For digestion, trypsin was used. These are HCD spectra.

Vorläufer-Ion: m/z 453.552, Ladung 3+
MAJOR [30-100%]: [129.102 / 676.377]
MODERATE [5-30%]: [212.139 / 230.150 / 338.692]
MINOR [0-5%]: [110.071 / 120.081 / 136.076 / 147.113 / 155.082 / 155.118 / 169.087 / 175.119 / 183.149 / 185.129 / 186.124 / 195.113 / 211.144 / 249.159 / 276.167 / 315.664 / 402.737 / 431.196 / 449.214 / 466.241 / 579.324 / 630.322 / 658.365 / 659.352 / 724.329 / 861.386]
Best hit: QAGAAVHSEGFER (prob. 0.90)
Modified residues: none
Share of listed intensity explained: 6%
Cleavages seen: 3 of 12
Precursor neutral mass: 1357.634 Da
Matched peaks:
mz,ion
110.071,immonium H
120.081,immonium F
175.119,y1
431.196,y7++
724.329,y6
861.386,y7